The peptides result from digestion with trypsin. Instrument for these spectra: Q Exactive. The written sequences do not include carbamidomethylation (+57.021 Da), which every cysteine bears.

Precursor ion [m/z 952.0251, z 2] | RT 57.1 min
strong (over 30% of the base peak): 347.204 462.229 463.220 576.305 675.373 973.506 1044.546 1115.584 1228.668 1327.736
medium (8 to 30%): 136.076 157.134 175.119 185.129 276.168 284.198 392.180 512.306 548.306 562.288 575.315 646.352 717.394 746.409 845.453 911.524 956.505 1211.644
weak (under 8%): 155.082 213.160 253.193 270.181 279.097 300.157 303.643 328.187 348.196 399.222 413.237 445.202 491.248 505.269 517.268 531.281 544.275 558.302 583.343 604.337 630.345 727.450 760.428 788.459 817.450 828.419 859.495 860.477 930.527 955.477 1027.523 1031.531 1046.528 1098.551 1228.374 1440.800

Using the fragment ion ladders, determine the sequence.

Precursor record: m/z 952.0251 | charge 2+ | neutral mass 1902.036 Da.

The y series is read from the C-terminus and starts from water plus a proton (19.018):
y1 175.119: +156.101 = R
y2 276.168: +101.049 = T
y3 347.204: +71.036 = A
y4 462.229: +115.025 = D
y5 575.315: +113.086 = L/I
y6 646.352: +71.037 = A
y7 717.394: +71.042 = A
y8 845.453: +128.059 = Q
y9 973.506: +128.053 = Q
y10 1044.546: +71.040 = A
y11 1115.584: +71.038 = A
y12 1228.668: +113.084 = L/I
y13 1327.736: +99.068 = V
Mass difference, last y ion to MH+: 575.31 = an unread stretch

The b-ion series, read from the N-terminus, with a start of 1.007 (one proton):
b2 185.129: +184.122 = perhaps A + L/I (order unknown)
b3 348.196: +163.067 = Y
b4 463.220: +115.024 = D
b5 576.305: +113.085 = L/I
b6 675.373: +99.068 = V
b7 788.459: +113.086 = L/I
b8 859.495: +71.036 = A
b9 930.527: +71.032 = A

Combined: [184.122 Da]YDLVLAAQQAALDATR. These steps give only the mass of each gap. Leu and Ile weigh the same, so both are written L.

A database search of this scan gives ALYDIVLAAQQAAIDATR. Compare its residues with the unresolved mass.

Gap 184.122 -> AL (184.121)
Peptide mass: 1902.021 Da (calculated).

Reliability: 0.99
Assignments: y1 = 175.119; y2 = 276.168; y3 = 347.204; y4 = 462.229; y5 = 575.315; y6 = 646.352; y7 = 717.394; y8 = 845.453; y9 = 973.506; y10 = 1044.546; y11 = 1115.584; y11^2 = 558.302; y12 = 1228.668; y13 = 1327.736; b2 = 185.129; b3 = 348.196; b4 = 463.220; b5 = 576.305; b6 = 675.373; b7 = 788.459; b8 = 859.495; b9 = 930.527; y8-17 = 828.419; y10-17 = 1027.523; y11-17 = 1098.551; y12-17 = 1211.644; a2 = 157.134; a5 = 548.306; int. IV = 213.160; int. YD = 279.097; int. VLA = 284.198; int. AID = 300.157; int. DIV = 328.187; int. LYD = 392.180; int. YDIV = 491.248; int. LYDI = 505.269; imm Y = 136.076